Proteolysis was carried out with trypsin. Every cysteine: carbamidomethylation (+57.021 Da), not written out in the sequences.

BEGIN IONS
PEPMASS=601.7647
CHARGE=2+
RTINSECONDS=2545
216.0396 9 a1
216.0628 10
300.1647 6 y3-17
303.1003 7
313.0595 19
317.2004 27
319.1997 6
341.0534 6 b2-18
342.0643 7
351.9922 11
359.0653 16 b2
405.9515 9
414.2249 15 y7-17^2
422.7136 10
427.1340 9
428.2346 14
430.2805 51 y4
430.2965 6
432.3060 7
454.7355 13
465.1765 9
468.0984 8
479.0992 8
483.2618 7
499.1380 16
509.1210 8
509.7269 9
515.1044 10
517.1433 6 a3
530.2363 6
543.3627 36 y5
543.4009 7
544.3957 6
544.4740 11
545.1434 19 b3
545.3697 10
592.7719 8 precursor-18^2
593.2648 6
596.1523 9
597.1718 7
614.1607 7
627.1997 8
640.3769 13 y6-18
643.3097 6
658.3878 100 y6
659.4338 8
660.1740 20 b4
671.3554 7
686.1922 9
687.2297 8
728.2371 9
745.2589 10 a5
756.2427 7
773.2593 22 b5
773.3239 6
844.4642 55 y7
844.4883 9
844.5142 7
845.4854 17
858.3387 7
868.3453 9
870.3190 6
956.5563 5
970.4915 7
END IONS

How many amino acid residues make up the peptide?
Its length is 9 residues.

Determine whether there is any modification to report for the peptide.
Yes: phosphorylation on Y1.

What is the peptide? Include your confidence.
Y[Phospho]DWDLLAAR
Estimated probability: 99%